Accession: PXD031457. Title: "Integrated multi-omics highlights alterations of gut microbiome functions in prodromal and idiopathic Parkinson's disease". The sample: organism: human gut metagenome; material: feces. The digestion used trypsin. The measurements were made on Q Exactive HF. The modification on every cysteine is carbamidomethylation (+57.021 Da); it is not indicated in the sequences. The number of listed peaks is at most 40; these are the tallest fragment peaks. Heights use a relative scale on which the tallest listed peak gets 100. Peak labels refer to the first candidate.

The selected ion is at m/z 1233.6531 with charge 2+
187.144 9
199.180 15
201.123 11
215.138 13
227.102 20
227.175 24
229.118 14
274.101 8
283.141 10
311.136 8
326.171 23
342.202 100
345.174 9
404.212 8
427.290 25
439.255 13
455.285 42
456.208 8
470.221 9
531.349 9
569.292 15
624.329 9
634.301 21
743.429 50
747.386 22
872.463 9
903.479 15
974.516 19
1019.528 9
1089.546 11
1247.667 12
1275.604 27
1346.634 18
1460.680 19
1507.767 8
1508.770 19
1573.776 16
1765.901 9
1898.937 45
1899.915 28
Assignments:
- int(LT-CO), 187.144
- a2, 199.180
- y2-NH3, 201.123
- int(LT), 215.138
- int(PE), 227.102
- b2, 227.175
- int(LD), 229.118
- int(PEV), 326.171
- b3, 342.202
- y4, 404.212
- a4, 427.290
- int(DILP), 439.255
- b4, 455.285
- y6, 634.301
- y7, 747.386
- y9, 903.479
- y10, 974.516
- y11, 1089.546
- y13, 1275.604
- y14, 1346.634
- y15, 1460.680
- y16, 1573.776
- y19, 1898.937
First choice: ILDILPEVLNAGEDAGVLTEEGAK
Est. probability: 99%
PTMs: none; Molecular formula: C108H180N26O39; Theoretical neutral mass: 2465.2901 Da; Error: +0.6 ppm; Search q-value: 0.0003; Order not fixed by the main ion series: P6-V8, G12-E13, G16-V17, T19-E20, E21-K24